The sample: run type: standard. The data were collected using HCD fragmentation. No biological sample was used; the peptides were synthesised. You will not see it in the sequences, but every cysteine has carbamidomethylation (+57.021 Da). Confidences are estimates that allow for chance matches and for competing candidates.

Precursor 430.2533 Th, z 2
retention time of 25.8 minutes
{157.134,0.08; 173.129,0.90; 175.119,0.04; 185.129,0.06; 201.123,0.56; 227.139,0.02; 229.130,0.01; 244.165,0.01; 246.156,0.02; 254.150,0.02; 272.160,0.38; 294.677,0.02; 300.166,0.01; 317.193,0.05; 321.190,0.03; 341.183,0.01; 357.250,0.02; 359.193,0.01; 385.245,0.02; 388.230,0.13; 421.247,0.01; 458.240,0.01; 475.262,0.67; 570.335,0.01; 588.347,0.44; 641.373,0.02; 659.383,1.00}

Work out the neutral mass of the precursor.
858.492 Da. Working: subtract the proton mass 1.00728 from the m/z, then multiply by 2.

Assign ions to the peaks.
y_7 (659.383) | a_2 (173.129) | y_5 (475.262) | b_2 (201.123) | y_6 (588.347) | b_3 (272.160) | y_4 (388.230) | int LA-CO (157.134) | int LA (185.129) | y_3 (317.193) | y_1 (175.119) | y_7-H2O++ (321.190) | a_4 (357.250) | y_7-H2O (641.373) | b_3-H2O (254.150) | b_4 (385.245) | y_2 (246.156) | y_6++ (294.677) | y_2-NH3 (229.130) | parent-H2O++ (421.247) | y_3-NH3 (300.166) | a_3 (244.165) | y_6-H2O (570.335) | y_5-NH3 (458.240)

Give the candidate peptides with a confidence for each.
1) SLALSAAAR, very strong

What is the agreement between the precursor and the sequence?
With a calculated m/z of 430.2534, the error comes to -0.3 ppm.

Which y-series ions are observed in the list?
y1, y2, y3, y4, y5, y6 and y7.